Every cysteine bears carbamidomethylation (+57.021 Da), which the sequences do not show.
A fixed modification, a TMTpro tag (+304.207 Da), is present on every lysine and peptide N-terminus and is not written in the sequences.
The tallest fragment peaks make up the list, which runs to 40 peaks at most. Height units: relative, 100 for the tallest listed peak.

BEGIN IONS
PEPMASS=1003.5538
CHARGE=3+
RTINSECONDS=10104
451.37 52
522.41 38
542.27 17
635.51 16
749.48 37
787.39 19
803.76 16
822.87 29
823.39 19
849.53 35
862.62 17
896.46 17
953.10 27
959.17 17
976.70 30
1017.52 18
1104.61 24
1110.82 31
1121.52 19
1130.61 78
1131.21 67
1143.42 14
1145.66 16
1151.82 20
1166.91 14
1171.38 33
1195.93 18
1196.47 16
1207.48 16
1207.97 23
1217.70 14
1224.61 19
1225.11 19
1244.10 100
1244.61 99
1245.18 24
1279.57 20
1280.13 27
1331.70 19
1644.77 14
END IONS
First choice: GAIDDLQQGELEAFIQNLNLAK [secure]
Elemental formula: C121[13C]14H220N30[15N]4O42
Theoretical neutral mass: 3007.6475 Da
Cleavages seen: 12 of 21
Species: Homo sapiens
Observed mass: 3007.640 Da
Order not fixed by the main ion series: G1-Q8, G9-E10, L11-E12
Assigned peaks:
451.37 → y1
522.41 → y2
635.51 → y3
749.48 → y4
862.62 → y5
976.70 → y6
1104.61 → y7
1217.70 → y8
1145.66 → b8
1331.70 → b10
787.39 → b12++
1644.77 → b13
822.87 → b13++
896.46 → b14++
953.10 → b15++
1130.61 → b18++
1244.10 → b20++
1121.52 → b18-H2O++
1017.52 → b7 or b16++

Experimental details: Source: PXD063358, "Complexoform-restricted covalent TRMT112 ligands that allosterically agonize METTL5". The origin of the sample is Homo sapiens. The sample: strain: Ramos; material: cells; extract: streptavidin enrichment of probe-labelled proteins (protein-directed ABPP); method: TMT multiplex, MS3, Orbitrap; multiplexed conditions: DMSO or competitors FWG-1A, FWG-1B, FWG-2A, FWG-2B (50 µM, 3 h) followed by alkyne probes FWG-3A, FWG-3B, FWG-4A, FWG-4B (10 µM, 1 h); fraction: 08. The proteins were cleaved with trypsin. Fragmentation | CID. Low-resolution MS/MS; allow 0.5 m/z on fragment masses.